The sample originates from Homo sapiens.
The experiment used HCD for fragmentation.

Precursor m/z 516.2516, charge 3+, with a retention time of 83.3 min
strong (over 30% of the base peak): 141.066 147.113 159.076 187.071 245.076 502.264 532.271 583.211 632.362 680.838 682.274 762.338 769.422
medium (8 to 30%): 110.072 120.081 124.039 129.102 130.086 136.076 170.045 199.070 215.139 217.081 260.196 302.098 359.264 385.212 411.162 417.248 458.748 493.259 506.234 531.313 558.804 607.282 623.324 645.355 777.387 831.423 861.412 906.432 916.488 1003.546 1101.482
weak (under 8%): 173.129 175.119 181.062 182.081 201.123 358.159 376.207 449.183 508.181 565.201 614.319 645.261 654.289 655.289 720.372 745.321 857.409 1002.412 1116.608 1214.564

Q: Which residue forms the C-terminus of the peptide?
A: Lysine, K.

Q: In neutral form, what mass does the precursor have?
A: M = (m/z − 1.00728) × 3 = 1545.733 Da.

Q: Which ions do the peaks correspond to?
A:
| m/z | ion |
|---|---|
| 147.113 | y1+ +K |
| 260.196 | y2+ +L |
| 359.264 | y3+ +V |
| 531.313 | y5+ +GD |
| 632.362 | y6+ +T |
| 769.422 | y7+ +H |
| 385.212 | y7++ |
| 916.488 | y8+ +F |
| 458.748 | y8++ |
| 502.264 | y9++ +S |
| 1116.608 | y10+ +L |
| 558.804 | y10++ |
| 623.324 | y11++ +E |
| 680.838 | y12++ +D |
| 187.071 | b2+ +GE |
| 302.098 | b3+ +D |
| 129.102 | y1-H2O+ |
| 130.086 | y1-NH3+ |
| 376.207 | y7-H2O++ |
| 493.259 | y9-H2O++ |
| 614.319 | y11-H2O++ |
| 159.076 | a2+ |
| 173.129 | int(LS-CO) |
| 201.123 | int(LS) |
| 217.081 | int(ED-CO) |
| 245.076 | int(ED) |
| 358.159 | int(DEL) |
| 411.162 | int(HTGD) |
| 110.072 | immonium H |
| 120.081 | immonium F |

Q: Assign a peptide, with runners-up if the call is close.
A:
1. GEDELSFHTGDVLK	0.99

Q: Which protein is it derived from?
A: GRB2-related adapter protein 2 (GRAP2, O75791), residues 13 to 26.

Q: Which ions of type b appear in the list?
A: b2 and b3.

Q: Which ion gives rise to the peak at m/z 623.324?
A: The signal at m/z 623.324 is annotated y11++: the last 11 residues (ELSFHTGDVLK), charge 2+.

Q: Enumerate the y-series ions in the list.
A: y1, y2, y3, y5, y6, y7, y8, y9, y10, y11 and y12.